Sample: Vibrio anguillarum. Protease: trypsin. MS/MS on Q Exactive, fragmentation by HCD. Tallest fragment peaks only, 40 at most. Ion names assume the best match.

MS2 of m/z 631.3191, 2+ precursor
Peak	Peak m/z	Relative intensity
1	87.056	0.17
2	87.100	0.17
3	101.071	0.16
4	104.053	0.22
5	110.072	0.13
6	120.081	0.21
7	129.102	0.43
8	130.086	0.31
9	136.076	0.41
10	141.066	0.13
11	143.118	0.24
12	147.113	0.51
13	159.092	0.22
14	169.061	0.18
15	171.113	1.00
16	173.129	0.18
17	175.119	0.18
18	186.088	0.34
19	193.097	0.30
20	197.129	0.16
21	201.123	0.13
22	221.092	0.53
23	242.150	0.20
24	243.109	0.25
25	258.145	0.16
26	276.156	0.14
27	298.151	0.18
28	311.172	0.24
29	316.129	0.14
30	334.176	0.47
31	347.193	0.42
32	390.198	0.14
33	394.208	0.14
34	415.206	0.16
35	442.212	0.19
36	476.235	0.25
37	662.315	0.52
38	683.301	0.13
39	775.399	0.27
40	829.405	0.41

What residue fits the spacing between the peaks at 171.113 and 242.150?
Difference 71.037, in line with alanine (A) (residue mass 71.037).

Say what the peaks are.
y1+ +K: 147.113
y2+ +E: 276.156
y3+ +A: 347.193
y4+ +E: 476.235
y5+ +W: 662.315
y6+ +I: 775.399
b2+ +IG: 171.113
b3+ +A: 242.150
y1-H2O+: 129.102
y1-NH3+: 130.086
y2-H2O+: 258.145
a2+: 143.118
int. AN: 186.088
int. GAN: 243.109
int. WE: 316.129
immonium N: 87.056
immonium M: 104.053
immonium W: 159.092

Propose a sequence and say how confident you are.
IGANMIWEAEK [secure]

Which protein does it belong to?
Cysteine synthase (cysK, A0A191W2I1), residues 45 to 55.

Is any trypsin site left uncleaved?
The peptide contains none.

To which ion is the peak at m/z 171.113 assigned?
m/z 171.113 is assigned as b2+, that is, the first 2 residues (IG), charge 1+.